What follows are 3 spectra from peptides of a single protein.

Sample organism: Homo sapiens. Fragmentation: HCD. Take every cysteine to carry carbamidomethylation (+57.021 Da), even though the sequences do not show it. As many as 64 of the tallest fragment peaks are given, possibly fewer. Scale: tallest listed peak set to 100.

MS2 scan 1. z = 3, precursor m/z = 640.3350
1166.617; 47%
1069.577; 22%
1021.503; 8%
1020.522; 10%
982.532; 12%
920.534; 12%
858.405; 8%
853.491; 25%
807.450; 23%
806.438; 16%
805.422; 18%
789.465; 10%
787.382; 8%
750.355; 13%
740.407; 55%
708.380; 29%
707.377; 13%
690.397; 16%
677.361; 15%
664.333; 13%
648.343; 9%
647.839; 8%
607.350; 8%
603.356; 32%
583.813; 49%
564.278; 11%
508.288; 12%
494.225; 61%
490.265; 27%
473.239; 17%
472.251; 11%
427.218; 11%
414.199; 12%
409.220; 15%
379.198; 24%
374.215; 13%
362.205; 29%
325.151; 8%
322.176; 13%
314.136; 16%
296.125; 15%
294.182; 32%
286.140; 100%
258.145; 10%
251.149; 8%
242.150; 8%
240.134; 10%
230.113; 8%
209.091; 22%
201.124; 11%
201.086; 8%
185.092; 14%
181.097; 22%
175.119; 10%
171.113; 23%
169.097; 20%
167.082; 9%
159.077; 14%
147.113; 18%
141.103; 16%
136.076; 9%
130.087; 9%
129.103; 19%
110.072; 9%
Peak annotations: 110.072 H immonium, 129.103 y1-H2O, 130.087 y1-NH3, 141.103 internal AP-CO, 147.113 y1, 167.082 internal PS-H2O, 169.097 internal AP, 171.113 internal LG, 185.092 internal PS, 209.091 b2-H2O, 242.150 internal LQ, 251.149 internal LH, 258.145 y2-NH3, 286.140 internal LGD, 296.125 internal PSE-H2O, 314.136 internal PSE, 322.176 b3-H2O, 362.205 y3, 379.198 b4-H2O, 427.218 internal PSEL, 472.251 y4-H2O, 473.239 y4-NH3, 490.265 y4, 494.225 b5-H2O, 564.278 internal PSELH, 583.813 y10^2, 647.839 y12^2, 648.343 y12^2 iso1, 664.333 b7-H2O, 677.361 internal PSELHL, 740.407 y6, 853.491 y7, 982.532 y8, 1166.617 y10
Peptide call: EPLGDLGAPSELHLQSQK
Chance of being right: 0.99

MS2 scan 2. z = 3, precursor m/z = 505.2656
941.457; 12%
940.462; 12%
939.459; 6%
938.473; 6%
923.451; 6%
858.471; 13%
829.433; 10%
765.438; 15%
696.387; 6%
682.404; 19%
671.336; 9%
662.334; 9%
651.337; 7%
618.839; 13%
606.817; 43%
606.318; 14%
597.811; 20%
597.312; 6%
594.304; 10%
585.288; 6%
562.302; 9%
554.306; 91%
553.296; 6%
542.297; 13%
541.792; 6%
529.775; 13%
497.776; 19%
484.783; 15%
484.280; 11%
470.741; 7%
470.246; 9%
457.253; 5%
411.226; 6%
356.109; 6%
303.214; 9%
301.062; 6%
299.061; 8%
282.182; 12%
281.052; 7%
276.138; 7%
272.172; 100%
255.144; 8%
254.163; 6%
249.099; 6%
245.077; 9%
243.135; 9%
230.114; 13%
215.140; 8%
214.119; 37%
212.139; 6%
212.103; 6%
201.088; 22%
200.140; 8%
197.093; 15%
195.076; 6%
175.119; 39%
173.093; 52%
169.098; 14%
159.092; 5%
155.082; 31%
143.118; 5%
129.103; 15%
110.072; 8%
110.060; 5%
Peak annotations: 175.119 y1, 197.093 b2-NH3, 214.119 b2, 254.163 y2-H2O, 255.144 y2-NH3, 272.172 y2, 457.253 y4, 470.741 y8-NH3^2, 497.776 y9-CH4SO^2, 529.775 y9^2, 554.306 y5, 585.288 y10-H2O^2, 682.404 y6, 765.438 y7-CH4SO, 829.433 y7, 940.462 y8-NH3
Peptide call: VNLETQM[Oxidation]KPNAPR
Chance of being right: 0.99

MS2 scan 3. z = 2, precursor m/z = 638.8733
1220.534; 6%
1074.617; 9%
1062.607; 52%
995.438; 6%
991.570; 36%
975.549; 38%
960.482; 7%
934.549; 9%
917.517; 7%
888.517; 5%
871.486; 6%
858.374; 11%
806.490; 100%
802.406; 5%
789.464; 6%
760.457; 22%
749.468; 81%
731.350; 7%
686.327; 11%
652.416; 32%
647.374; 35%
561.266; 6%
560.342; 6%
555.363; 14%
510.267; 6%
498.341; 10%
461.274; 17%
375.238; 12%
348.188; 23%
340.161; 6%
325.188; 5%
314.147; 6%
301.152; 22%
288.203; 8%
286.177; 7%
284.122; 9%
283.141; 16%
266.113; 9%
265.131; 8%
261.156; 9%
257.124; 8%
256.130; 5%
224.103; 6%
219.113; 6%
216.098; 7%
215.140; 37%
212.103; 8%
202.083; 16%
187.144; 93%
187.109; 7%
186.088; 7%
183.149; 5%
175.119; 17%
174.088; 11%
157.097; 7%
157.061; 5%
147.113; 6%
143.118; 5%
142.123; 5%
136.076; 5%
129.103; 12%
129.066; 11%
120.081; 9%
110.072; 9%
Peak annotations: 129.066 internal AG, 175.119 y1, 186.088 internal GQ, 187.144 a2, 215.140 b2, 257.124 internal AGQ, 283.141 internal QGP, 286.177 b3, 288.203 y2, 314.147 internal AGQG, 325.188 b4-H2O, 340.161 internal GQGP, 375.238 y7^2, 498.341 y4, 510.267 b6-H2O, 555.363 y5, 652.416 y6, 749.468 y7, 789.464 y8-NH3, 806.490 y8, 917.517 y9-NH3, 934.549 y9, 991.570 y10, 1062.607 y11
Peptide call: TIAGQGPPGPILR
Chance of being right: 0.99

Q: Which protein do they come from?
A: Interleukin-27 receptor subunit alpha (IL27RA, Q6UWB1).

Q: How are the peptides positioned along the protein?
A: EPLGDLGAPSELHLQSQK (55-72), VNLETQMKPNAPR (120-132), TIAGQGPPGPILR (493-505).

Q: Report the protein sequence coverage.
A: 44 of its 636 residues (7%).